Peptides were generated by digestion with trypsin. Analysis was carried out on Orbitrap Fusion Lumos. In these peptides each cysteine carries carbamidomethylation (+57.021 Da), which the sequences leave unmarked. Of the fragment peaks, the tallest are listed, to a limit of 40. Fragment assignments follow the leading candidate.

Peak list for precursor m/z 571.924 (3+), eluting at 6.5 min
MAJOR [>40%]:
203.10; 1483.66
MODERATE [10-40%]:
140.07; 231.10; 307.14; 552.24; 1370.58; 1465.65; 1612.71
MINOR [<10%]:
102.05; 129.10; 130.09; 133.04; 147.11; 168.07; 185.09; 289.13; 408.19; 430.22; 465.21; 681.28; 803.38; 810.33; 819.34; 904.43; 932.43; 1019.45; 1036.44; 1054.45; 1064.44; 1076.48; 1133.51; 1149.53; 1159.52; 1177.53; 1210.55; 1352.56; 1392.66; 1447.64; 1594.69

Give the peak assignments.
imm. E at 102.05, y1-H2O+ at 129.10, y1-NH3+ at 130.09, imm. C(cam) at 133.04, y1+ at 147.11, a2+ at 203.10, b2+ at 231.10, y2-H2O+ at 289.13, y2+ at 307.14, y3+ at 408.19, internal LCR at 430.22, y4+ at 465.21, y5+ at 552.24, y6+ at 681.28, y7+ at 810.33, b7+ at 904.43, y9-H2O+ at 1036.44, y9+ at 1054.45, y10+ at 1210.55, y11-H2O+ at 1352.56, y11+ at 1370.58, y12-H2O+ at 1465.65, y12+ at 1483.66, y13-H2O+ at 1594.69, y13+ at 1612.71

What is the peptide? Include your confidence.
TELCRPFEESGTCK (near certain)